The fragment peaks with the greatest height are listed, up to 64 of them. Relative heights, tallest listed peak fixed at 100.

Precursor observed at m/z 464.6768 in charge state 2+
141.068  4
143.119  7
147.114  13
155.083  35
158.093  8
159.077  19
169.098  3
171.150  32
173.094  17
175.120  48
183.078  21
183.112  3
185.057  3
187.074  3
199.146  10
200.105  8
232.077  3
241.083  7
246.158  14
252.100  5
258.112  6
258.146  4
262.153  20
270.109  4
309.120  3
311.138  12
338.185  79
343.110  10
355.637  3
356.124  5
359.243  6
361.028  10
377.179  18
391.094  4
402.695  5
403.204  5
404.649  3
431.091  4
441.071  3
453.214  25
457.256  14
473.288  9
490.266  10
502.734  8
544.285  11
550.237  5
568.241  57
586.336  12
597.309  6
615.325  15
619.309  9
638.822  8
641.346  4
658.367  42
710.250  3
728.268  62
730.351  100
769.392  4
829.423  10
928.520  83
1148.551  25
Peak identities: 158.093 y1-NH3; 173.094 a2; 175.120 y1; 183.078 b2-H2O; 338.185 y2; 343.110 b3-H2O; 355.637 y5-H2O(2+); 356.124 y5-NH3(2+); 391.094 int. C[Carbamidomethyl]DD; 453.214 y3; 568.241 y4; 728.268 y5
Candidate sequences:
- EAC[Carbamidomethyl]DDYR	confident
Modified residues: carbamidomethylation on C3; Error: -0.2 ppm; Matched intensity: 34%; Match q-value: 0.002; Organism: Homo sapiens; Residues the ladder does not order: E1-A2
Probably mixed in: VVDASPGQR, 2+, precursor 464.75. Ions: 199.146 b2; 457.256 y4; 544.285 y5; 615.325 y6; 730.351 y7; 829.423 y8

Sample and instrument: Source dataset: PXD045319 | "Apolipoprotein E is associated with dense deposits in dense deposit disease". Species: Homo sapiens. Sample details: material: laser-microdissected glomeruli (FFPE kidney biopsy); clinical group: dense deposit disease. The protease used was trypsin.